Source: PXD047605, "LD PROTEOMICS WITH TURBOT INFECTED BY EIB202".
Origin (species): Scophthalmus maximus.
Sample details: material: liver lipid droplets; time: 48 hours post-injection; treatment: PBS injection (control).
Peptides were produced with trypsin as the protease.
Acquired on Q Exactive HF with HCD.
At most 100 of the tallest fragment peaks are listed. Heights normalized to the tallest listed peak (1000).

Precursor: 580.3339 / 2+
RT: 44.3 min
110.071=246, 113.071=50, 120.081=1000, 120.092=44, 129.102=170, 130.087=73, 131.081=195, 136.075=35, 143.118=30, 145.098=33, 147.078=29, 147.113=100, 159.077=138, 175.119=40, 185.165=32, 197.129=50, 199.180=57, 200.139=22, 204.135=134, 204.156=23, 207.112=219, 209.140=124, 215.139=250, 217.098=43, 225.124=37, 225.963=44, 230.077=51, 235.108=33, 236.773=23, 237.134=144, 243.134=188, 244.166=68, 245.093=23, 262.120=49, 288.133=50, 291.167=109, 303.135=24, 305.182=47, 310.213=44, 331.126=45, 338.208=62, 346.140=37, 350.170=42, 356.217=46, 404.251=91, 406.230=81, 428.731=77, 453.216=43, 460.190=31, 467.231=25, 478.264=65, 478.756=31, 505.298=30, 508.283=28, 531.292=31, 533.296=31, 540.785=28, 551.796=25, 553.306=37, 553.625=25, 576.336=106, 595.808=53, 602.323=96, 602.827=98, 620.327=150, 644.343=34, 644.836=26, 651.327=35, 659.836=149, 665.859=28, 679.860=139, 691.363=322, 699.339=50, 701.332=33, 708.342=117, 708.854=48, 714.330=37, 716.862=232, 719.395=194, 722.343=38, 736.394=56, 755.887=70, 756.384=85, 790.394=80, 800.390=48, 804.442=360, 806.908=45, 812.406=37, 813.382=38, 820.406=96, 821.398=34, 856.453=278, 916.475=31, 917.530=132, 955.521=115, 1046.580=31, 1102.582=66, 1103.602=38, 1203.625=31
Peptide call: ELILDAVTASK
ID confidence: firm, 99%
Elemental formula: C51H90N12O18
Calculated monoisotopic mass: 1158.6496 Da
Error: +3.1 ppm
Matched intensity: 23%
Backbone bonds with an ion: 8 of 10
Measured neutral mass: 1158.653 Da
Order taken from the database: E1-L2, A9-S10
Marked peaks:
y1: 147.113
y3: 305.182
y4: 406.230
y5: 505.298
y6: 576.336
y7: 691.363
y8: 804.442
y9: 917.530
b2: 243.134
b3: 356.217
y1-H2O: 129.102
y1-NH3: 130.087
b2-H2O: 225.124
b3-H2O: 338.208
a2: 215.139